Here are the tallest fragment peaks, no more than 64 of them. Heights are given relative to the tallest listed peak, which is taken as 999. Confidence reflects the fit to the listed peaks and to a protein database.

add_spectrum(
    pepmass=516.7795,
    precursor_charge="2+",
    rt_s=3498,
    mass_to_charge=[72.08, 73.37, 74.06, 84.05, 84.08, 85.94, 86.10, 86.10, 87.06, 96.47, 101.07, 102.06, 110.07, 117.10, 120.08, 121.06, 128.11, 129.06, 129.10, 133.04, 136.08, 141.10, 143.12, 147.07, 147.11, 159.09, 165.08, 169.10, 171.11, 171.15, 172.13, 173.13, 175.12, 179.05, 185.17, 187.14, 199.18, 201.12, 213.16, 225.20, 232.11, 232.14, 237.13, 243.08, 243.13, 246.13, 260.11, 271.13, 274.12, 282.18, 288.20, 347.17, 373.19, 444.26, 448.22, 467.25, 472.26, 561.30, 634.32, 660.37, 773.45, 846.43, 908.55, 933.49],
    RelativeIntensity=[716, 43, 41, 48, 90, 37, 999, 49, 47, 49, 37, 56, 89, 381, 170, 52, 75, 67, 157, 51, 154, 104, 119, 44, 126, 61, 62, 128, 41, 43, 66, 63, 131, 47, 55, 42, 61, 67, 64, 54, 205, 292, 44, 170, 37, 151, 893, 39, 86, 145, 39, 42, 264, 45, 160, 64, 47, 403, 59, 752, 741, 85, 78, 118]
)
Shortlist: {"VC[+57.0215]IVITDGR": 0.99}
Modifications: carbamidomethylation on C2
Chemical formula: C43H77N13O14S
Matched intensity: 65%
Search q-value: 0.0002
Protein match: Mup-4 (WBGene00092156, A0A2A6BPP4)
Location: 532-540
Measured neutral mass: 1031.544 Da
Order not shown by the fragments: none
Fragment ions: 175.12: y1, 232.14: y2, 347.17: y3, 448.22: y4, 561.30: y5, 660.37: y6, 773.45: y7, 933.49: y8, 467.25: y8^2, 260.11: b2, 373.19: b3, 472.26: b4, 232.11: a2, 444.26: a4, 185.17: internal-IV-CO, 213.16: internal-IV, 246.13: internal-C[+57.0215]I-CO, 274.12: internal-C[+57.0215]I, 72.08: V immonium, 74.06: T immonium, 86.10: L/I immonium, 133.04: C(cam) immonium

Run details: Organisms in this study: Caenorhabditis briggsae and Pristionchus pacificus. Conditions of this sample: material: whole animals (gravid adults); genotype: wild type; treatment: IgG control (rabbit IgG); time: adult; extract: immunoprecipitation. Proteins were digested with trypsin. Spectra from Q Exactive Plus, fragmentation method HCD.